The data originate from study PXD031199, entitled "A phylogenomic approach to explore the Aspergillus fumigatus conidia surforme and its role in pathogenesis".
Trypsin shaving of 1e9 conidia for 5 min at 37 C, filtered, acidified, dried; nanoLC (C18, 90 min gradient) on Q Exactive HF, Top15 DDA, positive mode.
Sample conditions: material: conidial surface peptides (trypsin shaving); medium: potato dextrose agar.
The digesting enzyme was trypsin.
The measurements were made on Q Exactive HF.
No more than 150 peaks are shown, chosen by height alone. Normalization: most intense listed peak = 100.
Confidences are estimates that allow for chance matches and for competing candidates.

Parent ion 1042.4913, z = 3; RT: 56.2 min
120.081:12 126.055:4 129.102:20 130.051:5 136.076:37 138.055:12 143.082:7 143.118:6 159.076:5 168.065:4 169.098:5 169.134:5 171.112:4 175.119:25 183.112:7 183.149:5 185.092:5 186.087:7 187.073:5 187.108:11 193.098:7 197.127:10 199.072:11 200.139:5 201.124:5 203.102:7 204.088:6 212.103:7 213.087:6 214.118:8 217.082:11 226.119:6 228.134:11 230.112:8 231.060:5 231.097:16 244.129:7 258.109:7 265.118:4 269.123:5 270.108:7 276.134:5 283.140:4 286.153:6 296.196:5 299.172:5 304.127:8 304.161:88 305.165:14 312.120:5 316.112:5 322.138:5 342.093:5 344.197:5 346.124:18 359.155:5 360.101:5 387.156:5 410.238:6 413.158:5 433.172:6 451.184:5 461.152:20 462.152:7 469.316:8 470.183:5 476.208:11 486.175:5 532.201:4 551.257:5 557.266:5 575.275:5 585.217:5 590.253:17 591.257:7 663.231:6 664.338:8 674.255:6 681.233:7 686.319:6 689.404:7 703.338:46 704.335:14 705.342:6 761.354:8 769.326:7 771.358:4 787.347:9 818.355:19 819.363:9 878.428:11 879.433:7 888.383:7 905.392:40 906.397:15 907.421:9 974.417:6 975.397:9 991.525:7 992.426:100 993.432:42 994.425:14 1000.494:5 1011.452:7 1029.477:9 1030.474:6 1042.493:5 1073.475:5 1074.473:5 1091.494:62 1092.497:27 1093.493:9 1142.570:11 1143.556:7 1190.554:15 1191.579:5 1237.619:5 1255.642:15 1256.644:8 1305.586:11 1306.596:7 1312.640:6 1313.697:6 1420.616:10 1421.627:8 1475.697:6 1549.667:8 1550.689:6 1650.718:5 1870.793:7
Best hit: AASEEGELKNILGYTEDDVVSSDLNGDER, probability 0.90
Formula: C129H205N35O55
Calculated monoisotopic mass: 3124.4320 Da
Explained intensity: 72%
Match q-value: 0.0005
From protein: Glyceraldehyde-3-phosphate dehydrogenase (AFUA_5G01970, Q4WE70)
Protein positions: 264-292
Residues the ladder does not order: E5-E7, K9-N10, G13-Y14, G26-D27
Marked peaks: 175.119 y1; 304.161 y2; 476.208 y4; 590.253 y5; 703.338 y6; 818.355 y7; 905.392 y8; 992.426 y9; 1091.494 y10; 1190.554 y11; 1305.586 y12; 1420.616 y13; 1549.667 y14; 1650.718 y15; 1870.793 y17; 143.082 b2; 230.112 b3; 359.155 b4; 674.255 b7; 787.347 b8; 1029.477 b10; 1142.570 b11; 1255.642 b12; 286.153 y2-H2O; 686.319 y6-NH3; 974.417 y9-H2O; 975.397 y9-NH3; 1073.475 y10-H2O; 1074.473 y10-NH3; 212.103 b3-H2O; 470.183 b5-H2O; 769.326 b8-H2O; 143.118 int. LG-CO; 159.076 int. AS; 169.098 int. VS-H2O; 171.112 int. LG; 187.073 int. EG; 187.108 int. VS; 199.072 int. SE-H2O; 200.139 int. NI-CO; 203.102 int. TE-CO; 213.087 int. TE-H2O; 217.082 int. SE; 228.134 int. NI; 231.060 int. DD; 231.097 int. TE; 265.118 int. YT; 304.127 int. GYT-H2O; 316.112 int. EEG; 322.138 int. GYT; 342.093 int. EDD-H2O; 346.124 int. SEE; 360.101 int. EDD; 451.184 int. GYTE; 461.152 int. TEDD; 469.316 int. LKNI; 136.076 imm Y; 305.165 y2 13C; 462.152 int. TEDD 13C; 591.257 y5 13C; 704.335 y6 13C; 705.342 y6 13C2; 819.363 y7 13C; 906.397 y8 13C; 993.432 y9 13C; 1030.474 b10 13C; 1092.497 y10 13C; 1093.493 y10 13C2; 1256.644 b12 13C; 1306.596 y12 13C; 1421.627 y13 13C